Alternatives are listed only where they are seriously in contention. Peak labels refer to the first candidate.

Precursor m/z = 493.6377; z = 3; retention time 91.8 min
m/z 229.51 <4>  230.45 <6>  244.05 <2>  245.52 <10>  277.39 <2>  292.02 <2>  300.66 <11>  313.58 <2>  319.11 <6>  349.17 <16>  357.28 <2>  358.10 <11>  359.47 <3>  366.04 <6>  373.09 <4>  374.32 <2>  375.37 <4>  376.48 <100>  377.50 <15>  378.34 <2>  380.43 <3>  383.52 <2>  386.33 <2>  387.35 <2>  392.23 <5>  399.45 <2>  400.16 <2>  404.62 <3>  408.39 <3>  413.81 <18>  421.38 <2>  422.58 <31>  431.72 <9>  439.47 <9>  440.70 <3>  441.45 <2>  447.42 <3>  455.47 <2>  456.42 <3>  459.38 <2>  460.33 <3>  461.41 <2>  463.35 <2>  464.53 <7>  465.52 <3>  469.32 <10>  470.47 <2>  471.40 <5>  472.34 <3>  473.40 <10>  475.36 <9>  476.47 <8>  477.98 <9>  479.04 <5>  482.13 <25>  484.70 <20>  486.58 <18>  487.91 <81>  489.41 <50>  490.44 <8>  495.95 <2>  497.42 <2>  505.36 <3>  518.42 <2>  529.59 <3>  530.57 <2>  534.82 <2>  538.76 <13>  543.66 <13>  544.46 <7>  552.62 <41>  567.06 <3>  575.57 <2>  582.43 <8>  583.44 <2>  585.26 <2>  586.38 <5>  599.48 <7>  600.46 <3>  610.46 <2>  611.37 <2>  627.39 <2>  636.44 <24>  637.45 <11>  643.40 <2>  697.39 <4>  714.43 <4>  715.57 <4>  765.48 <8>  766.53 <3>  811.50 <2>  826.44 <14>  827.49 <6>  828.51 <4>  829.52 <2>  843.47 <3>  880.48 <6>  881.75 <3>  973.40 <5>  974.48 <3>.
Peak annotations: y1 +K[+229.1629] 376.48, y2 +L 489.41, y2^2+ 245.52, y3 +F 636.44, y4 +E 765.48, b2 +QK[+229.1629] 486.58, b3 +I 599.48, b3^2+ 300.66, b4^2+ +D 358.10, b5^2+ +E 422.58, b7^2+ +FL 552.62, b2-NH3 469.32, b3-NH3 582.43, b7-H2O^2+ 543.66, parent-H2O^3+ 487.91, y1 13C 377.50, b2-NH3 13C 470.47, y2 13C 490.44, b3-NH3 13C 583.44, b3 13C 600.46, y3 13C 637.45, y4 13C 766.53
Match: QK[+229.1629]IDEFLK[+229.1629] [confident, 98%]
Modified residues: a TMT 6/10/11-plex tag on K2 and a TMT 6/10/11-plex tag on K8; Calculated mass: 1477.8910 Da; Precursor error: +0.2 ppm; Explained intensity: 56%; Backbone bonds with an ion: 6 of 7; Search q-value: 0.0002

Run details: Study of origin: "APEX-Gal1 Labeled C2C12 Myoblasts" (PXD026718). The analysed material came from Mus musculus. Experimental condition: strain: C2C12; material: myoblast cells; treatment: APEX-galectin-1 proximity labeling; extract: streptavidin enrichment of biotinylated proteins. Cleaved with trypsin. Acquired on Orbitrap Fusion with CID. Fragment masses are of low resolution, good to about 0.5 m/z.